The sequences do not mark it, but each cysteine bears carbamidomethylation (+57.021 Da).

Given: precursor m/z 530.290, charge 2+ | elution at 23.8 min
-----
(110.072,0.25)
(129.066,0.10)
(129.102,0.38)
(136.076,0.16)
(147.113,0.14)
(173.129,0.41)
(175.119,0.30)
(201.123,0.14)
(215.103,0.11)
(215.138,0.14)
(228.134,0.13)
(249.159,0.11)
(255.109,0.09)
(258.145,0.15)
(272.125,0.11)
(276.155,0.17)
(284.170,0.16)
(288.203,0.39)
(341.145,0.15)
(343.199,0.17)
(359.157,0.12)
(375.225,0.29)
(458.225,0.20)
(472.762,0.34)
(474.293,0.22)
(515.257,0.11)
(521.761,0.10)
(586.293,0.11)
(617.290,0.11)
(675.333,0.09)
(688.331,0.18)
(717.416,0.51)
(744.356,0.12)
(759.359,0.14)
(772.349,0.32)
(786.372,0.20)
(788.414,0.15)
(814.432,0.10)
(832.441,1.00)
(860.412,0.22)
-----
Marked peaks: [(832.441, "y8"), (717.416, "y7"), (129.102, "y1-H2O"), (375.225, "y3"), (474.293, "y4"), (343.199, "internal GSVV"), (276.155, "y2"), (258.145, "y2-H2O"), (147.113, "y1"), (228.134, "b3"), (359.157, "internal VDGS"), (272.125, "internal GVD"), (129.066, "b2"), (814.432, "y8-H2O")]
Candidate peptides:
- AGVDGSVVVEK | confident
Modifications: none
Elemental formula: C45H78N12O17
Explained intensity: 43%
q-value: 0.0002
Measured neutral mass: 1058.565 Da

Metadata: Sample organism: Moorella thermoacetica ATCC 39073. Experimental condition: strain: ATCC 39073. Proteins were cut into peptides with trypsin. MS/MS on Orbitrap Fusion Lumos, fragmentation by HCD.